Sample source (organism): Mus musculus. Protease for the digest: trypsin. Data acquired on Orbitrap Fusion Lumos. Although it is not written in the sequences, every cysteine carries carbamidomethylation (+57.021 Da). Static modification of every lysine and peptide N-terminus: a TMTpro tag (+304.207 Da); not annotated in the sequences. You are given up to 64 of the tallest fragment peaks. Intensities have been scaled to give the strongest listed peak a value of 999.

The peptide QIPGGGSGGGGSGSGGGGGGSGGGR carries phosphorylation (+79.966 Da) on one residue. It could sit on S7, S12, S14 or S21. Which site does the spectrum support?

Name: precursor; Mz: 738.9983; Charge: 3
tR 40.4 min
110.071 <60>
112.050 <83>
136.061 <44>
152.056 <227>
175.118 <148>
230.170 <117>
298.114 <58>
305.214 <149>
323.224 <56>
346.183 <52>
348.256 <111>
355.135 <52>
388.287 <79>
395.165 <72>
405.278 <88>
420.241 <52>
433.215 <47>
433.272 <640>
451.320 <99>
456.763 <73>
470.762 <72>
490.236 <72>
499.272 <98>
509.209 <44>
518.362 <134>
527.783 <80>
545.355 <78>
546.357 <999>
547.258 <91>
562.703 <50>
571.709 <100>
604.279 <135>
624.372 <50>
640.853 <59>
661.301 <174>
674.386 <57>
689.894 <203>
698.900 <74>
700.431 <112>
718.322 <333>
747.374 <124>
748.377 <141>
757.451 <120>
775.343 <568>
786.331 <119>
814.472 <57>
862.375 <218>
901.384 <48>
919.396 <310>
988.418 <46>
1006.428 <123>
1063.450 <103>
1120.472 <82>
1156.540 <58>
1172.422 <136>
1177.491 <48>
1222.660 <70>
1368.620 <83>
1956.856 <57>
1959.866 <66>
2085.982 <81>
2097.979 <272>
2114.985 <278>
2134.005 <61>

The site that agrees with y14 at 1006.428, y15 at 1063.450 and y16 at 1120.472 is S7 and not S12. y12 at 862.375, y13 at 919.396 and y14 at 1006.428 will fit S7 but will not fit S14. The assignment to S7 agrees with y10 at 718.322, y11 at 775.343 and y13 at 919.396, while the assignment to S21 does not. Position of the modification: S7. Written out: QIPGGGS[+79.9663]GGGGSGSGGGGGGSGGGR.

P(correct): 0.99
Annotated peaks: 175.118 -> y1, 346.183 -> y4, 433.215 -> y5, 490.236 -> y6, 547.258 -> y7, 604.279 -> y8, 661.301 -> y9, 718.322 -> y10, 775.343 -> y11, 862.375 -> y12, 919.396 -> y13, 1006.428 -> y14, 1063.450 -> y15, 1120.472 -> y16, 1177.491 -> y17, 433.272 -> b1, 546.357 -> b2, 700.431 -> b4, 757.451 -> b5, 814.472 -> b6, 901.384 -> y13-18, 988.418 -> y14-18, 786.331 -> y23-98^2+, 405.278 -> a1, 518.362 -> a2, 305.214 -> intact tag